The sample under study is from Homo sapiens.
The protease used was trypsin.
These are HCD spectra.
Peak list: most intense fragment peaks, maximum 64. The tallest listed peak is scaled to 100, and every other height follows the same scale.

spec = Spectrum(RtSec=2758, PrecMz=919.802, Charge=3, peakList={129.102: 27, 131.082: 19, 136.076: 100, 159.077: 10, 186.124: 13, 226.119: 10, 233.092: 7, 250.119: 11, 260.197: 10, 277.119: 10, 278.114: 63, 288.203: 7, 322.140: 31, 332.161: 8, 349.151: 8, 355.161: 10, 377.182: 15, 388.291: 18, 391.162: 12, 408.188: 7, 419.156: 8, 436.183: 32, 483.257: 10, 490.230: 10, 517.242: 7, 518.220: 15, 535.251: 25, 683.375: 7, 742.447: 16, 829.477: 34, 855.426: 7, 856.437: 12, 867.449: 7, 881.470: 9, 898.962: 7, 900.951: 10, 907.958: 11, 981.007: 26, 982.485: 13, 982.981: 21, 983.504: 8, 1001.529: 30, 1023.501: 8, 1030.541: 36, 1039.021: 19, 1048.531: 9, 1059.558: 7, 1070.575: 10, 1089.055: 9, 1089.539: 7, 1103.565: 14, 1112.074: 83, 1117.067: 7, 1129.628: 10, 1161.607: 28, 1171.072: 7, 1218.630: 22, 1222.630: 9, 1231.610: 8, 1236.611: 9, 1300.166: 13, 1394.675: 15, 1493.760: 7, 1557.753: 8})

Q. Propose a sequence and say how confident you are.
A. {"SAYNVYVAERFQEAKGDSPQEKLK": 0.99}

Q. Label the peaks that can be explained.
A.
mz,ion
260.197,y2+
388.291,y3+
742.447,y6+
829.477,y7+
1001.529,y9+
1129.628,y10+
981.007,y17++
1030.541,y18++
1112.074,y19++
1161.607,y20++
1218.630,y21++
1300.166,y22++
159.077,b2+
322.140,b3+
436.183,b4+
535.251,b5+
129.102,y1-H2O+
1103.565,y19-NH3++
419.156,b4-NH3+
517.242,b5-H2O+
518.220,b5-NH3+
131.082,a2+
408.188,a4+
186.124,int(KG)
226.119,int(PQ)
250.119,int(YN-CO)
278.114,int(YN)
349.151,int(AYN)
355.161,int(PQE)
377.182,int(YNV)
483.257,int(PQEK)
136.076,Y immonium